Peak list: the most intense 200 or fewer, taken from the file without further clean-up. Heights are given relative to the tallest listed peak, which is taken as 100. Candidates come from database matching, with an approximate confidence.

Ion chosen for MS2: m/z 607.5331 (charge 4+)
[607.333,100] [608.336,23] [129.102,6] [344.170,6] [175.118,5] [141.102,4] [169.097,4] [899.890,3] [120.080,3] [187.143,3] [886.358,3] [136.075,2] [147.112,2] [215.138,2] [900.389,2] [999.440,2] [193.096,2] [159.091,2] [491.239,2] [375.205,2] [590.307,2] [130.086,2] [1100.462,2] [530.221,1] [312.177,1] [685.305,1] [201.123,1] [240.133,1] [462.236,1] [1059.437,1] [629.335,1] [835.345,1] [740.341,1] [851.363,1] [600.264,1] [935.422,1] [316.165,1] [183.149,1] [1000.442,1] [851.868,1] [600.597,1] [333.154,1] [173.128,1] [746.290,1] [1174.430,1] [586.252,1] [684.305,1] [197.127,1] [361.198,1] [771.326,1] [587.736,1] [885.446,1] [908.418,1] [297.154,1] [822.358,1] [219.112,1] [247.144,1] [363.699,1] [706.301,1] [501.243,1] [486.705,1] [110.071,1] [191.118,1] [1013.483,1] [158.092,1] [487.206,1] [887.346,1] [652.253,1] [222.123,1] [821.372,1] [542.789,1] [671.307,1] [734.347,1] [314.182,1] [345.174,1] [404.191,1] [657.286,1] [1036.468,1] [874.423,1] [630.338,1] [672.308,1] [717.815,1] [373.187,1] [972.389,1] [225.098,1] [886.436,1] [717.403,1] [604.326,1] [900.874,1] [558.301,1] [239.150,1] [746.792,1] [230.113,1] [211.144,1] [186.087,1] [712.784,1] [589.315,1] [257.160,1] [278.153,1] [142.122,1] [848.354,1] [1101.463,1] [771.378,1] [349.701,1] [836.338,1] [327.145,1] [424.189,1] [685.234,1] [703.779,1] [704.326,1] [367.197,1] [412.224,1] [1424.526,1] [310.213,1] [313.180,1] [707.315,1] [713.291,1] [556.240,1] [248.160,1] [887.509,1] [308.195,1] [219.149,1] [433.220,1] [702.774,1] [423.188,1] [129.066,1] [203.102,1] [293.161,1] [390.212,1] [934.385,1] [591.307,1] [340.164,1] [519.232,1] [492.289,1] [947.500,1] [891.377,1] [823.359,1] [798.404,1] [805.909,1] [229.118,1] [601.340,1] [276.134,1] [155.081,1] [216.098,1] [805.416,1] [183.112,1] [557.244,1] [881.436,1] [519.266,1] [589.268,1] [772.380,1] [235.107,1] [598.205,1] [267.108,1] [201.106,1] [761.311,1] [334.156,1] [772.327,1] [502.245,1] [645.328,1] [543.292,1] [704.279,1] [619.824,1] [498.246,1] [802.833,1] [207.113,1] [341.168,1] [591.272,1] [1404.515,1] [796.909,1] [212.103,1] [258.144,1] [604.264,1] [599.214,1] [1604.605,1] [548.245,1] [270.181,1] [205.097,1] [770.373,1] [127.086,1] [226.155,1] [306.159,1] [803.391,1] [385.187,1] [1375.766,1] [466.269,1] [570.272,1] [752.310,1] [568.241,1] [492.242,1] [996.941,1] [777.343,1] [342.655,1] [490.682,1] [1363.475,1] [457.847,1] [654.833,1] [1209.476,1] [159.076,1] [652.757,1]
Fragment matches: 147.112 [y1 +K], 278.153 [y2 +M], 375.205 [y3 +P], 462.236 [y4 +S], 591.272 [y5 +E], 706.301 [y6 +D], 835.345 [y7 +E], 486.705 [y8(2+) +H], 1059.437 [y9 +S], 530.221 [y9(2+)], 587.736 [y10(2+) +N[+0.9840]], 652.253 [y11(2+) +E], 702.774 [y12(2+) +T], 746.290 [y13(2+) +S], 802.833 [y14(2+) +L], 851.363 [y15(2+) +P], 899.890 [y16(2+) +P], 600.264 [y16(3+)], 169.097 [b2 +PA], 316.165 [b3 +F], 373.187 [b4 +G], 501.243 [b5 +Q], 629.335 [b6 +K], 363.699 [b7(2+) +P], 412.224 [b8(2+) +P], 129.102 [y1-18], 130.086 [y1-17], 891.377 [y16-17(2+)], 141.102 [a2], 601.340 [a6], 276.134 [int(AFG)], 308.195 [int(PPL)], 314.182 [int(GQK)], 333.154 [int(FGQ)], 404.191 [int(AFGQ)], 110.071 [imm. H], 120.080 [imm. F], 334.156 [int(FGQ) isotope], 487.206 [y8(2+) isotope], 502.245 [b5 isotope], 600.597 [y16(3+) isotope], 630.338 [b6 isotope], 652.757 [y11(2+) isotope], 746.792 [y13(2+) isotope], 851.868 [y15(2+) isotope], 900.389 [y16(2+) isotope]
Interpretation: PAFGQKPPLSTEN[+0.9840]SHEDESPMK
Confidence: 0.99
Modifications: deamidation on N13
Precursor mass error: -1.1 ppm
Share of listed intensity explained: 19%
Bond coverage: 20 of 21
Protein match: FYN-binding protein 1 (FYB1, O15117)
Species: Homo sapiens

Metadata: Organism of origin: Homo sapiens. The sample: clinical group: histologically normal; time: adult; material: CD8+ T cells; extract: basic reversed-phase peptide fractionation; method: basic reversed-phase fractionation, LTQ Orbitrap Elite; fraction: 07. Digestion: trypsin. Precursor fragmentation: HCD.